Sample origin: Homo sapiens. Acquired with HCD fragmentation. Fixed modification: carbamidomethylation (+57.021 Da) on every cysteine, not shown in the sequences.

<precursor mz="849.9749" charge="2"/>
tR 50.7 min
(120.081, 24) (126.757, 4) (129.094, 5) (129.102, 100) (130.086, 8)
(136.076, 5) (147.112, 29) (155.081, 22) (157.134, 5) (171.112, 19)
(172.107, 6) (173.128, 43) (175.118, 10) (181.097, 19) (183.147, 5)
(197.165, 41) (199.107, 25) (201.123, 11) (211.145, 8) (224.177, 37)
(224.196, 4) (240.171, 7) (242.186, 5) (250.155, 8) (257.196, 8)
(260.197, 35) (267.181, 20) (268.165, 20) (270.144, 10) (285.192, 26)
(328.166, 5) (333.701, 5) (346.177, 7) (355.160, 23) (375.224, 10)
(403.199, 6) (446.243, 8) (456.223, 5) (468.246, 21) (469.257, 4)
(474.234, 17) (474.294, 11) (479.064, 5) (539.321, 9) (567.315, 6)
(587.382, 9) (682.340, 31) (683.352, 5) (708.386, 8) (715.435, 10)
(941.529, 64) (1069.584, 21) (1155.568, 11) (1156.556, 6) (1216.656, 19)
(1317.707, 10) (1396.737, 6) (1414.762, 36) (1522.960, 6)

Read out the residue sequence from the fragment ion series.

Converting the precursor at m/z 849.9749 (2+) to neutral mass gives 1697.935 Da.

y ions, from the C-terminus, starting at water plus a proton (19.018):
y1 147.112: +128.094 = K
y2 260.197: +113.085 = L/I
y3 375.224: +115.027 = D
y4 474.294: +99.070 = V
y5 587.382: +113.088 = L/I
y6 715.435: +128.053 = Q
y8 941.529: +226.094 = possibly E + P
y 1069.584: +128.055 = possibly Q, or A + G
y 1216.656: +147.072 = F
y 1317.707: +101.051 = T
y 1414.762: +97.055 = P
From the end of the y ladder to the whole peptide (MH+): 284.18 = possibly K + R

b ladder, starting at 1.007 for a proton, read from the N-terminus:
b1 172.107: +171.100 = K with the terminal +43.01
b2 285.192: +113.085 = L/I

Sequence with mass gaps: [Carbamyl]-KLPTF[gap 128.055][gap 226.094]QLVDLK. Mass does not tell L from I, so L stands for either.

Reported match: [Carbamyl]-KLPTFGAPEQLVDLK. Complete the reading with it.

Gap 128.055 -> GA (128.059)
Gap 226.094 -> PE (226.095)
Peptide mass: 1697.935 Da (calculated).

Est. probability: 99%
Peak annotations: 147.112 y1; 260.197 y2; 375.224 y3; 474.294 y4; 587.382 y5; 715.435 y6; 941.529 y8; 1069.584 y10; 1216.656 y11; 1317.707 y12; 1414.762 y13; 172.107 b1; 285.192 b2; 129.102 y1-18; 130.086 y1-17; 242.186 y2-18; 1396.737 y13-18; 267.181 b2-18; 268.165 b2-17; 257.196 a2; 328.166 internal PTF-18; 346.177 internal PTF; 355.160 internal PEQ; 403.199 internal PTFG; 468.246 internal PEQL; 474.234 internal PTFGA; 567.315 internal PEQLV; 682.340 internal PEQLVD; 120.081 immonium F